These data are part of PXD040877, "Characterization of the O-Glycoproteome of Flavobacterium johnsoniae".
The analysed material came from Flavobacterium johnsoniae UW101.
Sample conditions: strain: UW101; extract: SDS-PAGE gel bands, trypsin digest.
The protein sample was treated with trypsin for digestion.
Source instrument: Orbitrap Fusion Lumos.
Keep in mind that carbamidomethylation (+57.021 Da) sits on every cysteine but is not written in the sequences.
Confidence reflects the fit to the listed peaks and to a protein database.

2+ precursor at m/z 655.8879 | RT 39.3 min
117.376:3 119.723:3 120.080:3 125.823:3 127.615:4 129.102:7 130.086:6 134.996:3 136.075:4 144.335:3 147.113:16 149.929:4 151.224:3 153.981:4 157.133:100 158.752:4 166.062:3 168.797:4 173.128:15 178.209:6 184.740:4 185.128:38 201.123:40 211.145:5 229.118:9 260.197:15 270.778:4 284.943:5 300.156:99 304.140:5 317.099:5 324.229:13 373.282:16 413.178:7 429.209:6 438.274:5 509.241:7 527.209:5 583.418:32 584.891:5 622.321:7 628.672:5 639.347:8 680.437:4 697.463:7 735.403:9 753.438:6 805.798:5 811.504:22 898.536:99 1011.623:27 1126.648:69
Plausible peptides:
1. ALDISNNPLLLK (confidence 0.99)
Mods: none
Elemental formula: C59H103N15O18
Calculated mass: 1309.7606 Da
Intensity explained: 83%
Backbone bonds with an ion: 9 of 11
From protein: Secretion system C-terminal sorting domain-containing protein (Fjoh_1188, A5FKP5)
Neutral mass: 1309.761 Da
Peptide ends: one end was not made by the enzyme
Order taken from the database: A1-L2, P8-L9
What each peak is:
  129.102 y1-H2O
  130.086 y1-NH3
  147.113 y1
  157.133 a2
  173.128 int. IS-CO
  185.128 b2
  201.123 int. IS
  211.145 int. PL
  229.118 int. LD
  260.197 y2
  300.156 b3
  324.229 int. PLL
  373.282 y3
  413.178 int. SNNP
  429.209 int. ISNN
  438.274 int. NPLL
  583.418 y5
  680.437 y6-NH3
  697.463 y6
  811.504 y7
  898.536 y8
  1011.623 y9
  1126.648 y10